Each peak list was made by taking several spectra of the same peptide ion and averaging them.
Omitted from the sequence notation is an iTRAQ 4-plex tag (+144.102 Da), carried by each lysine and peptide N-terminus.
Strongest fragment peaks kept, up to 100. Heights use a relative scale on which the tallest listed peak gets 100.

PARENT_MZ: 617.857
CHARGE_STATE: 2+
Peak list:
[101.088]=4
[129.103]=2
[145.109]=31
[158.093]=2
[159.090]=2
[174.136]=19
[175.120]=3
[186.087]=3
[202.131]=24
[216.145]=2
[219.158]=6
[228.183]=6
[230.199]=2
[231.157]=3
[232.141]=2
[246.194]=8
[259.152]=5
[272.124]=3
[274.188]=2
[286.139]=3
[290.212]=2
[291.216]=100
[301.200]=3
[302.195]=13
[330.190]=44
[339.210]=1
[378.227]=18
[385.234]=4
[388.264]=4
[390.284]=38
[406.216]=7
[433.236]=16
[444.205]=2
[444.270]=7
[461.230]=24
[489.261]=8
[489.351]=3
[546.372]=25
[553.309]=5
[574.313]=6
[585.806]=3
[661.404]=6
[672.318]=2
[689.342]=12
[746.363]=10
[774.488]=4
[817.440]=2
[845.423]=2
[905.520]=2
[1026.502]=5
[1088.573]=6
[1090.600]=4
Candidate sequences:
* GQMLDGVVK (0.99)
PTMs: only the fixed ones
Calculated mass: 1233.6995 Da
Cleavages seen: 8 of 8
Order not fixed by the main ion series: none
Peak identities: 145.109 -> tag ion, 174.136 -> a1, 202.131 -> b1, 272.124 -> DGV internal, 274.188 -> y1-NH3, 286.139 -> LDG internal, 291.216 -> y1, 302.195 -> a2, 330.190 -> b2, 390.284 -> y2, 433.236 -> a3, 444.205 -> b3-NH3, 461.230 -> b3, 489.351 -> y3, 546.372 -> y4, 574.313 -> b4, 661.404 -> y5, 672.318 -> b5-NH3, 689.342 -> b5, 746.363 -> b6, 774.488 -> y6, 817.440 -> a7, 845.423 -> b7, 905.520 -> y7

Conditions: Sample origin: Arabidopsis thaliana. Ions fragmented via HCD.